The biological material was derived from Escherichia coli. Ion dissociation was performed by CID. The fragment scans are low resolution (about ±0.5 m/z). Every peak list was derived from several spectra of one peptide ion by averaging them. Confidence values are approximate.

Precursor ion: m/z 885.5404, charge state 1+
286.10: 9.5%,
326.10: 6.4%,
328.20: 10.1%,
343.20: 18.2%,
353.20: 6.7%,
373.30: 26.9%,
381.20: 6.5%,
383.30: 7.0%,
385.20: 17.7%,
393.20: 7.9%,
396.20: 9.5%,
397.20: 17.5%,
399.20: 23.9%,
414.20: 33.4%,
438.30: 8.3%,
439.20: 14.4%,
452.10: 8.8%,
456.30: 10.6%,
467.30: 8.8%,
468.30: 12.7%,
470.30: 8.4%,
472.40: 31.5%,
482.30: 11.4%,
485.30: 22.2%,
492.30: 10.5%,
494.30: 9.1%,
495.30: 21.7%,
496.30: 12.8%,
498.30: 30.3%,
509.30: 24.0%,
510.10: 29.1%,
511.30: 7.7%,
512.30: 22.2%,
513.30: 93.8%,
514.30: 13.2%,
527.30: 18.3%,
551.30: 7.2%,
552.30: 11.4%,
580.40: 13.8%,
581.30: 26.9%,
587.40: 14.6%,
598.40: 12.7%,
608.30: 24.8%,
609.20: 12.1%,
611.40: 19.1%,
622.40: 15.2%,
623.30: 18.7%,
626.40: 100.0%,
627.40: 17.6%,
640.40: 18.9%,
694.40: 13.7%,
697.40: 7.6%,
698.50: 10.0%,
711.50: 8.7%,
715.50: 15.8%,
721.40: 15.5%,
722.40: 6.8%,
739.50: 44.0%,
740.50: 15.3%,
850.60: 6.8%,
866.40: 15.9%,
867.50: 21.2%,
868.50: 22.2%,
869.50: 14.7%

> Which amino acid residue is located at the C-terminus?
Residue: lysine (K).

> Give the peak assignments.
- 373.30: y3
- 472.40: y4
- 587.40: y5
- 715.50: y6
- 414.20: b4
- 513.30: b5
- 626.40: b6
- 739.50: b7
- 396.20: b4-H2O
- 495.30: b5-H2O
- 608.30: b6-H2O
- 721.40: b7-H2O
- 485.30: a5
- 598.40: a6
- 711.50: a7
- 868.50: prec-NH3
- 514.30: b5 M+1
- 609.20: b6-H2O M+1
- 627.40: b6 M+1
- 722.40: b7-H2O M+1
- 740.50: b7 M+1

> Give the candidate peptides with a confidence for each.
{"AVQDVILK": "99%"}

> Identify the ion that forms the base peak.
mz=626.40; ion=b6; description=the first 6 residues (AVQDVI), charge 1+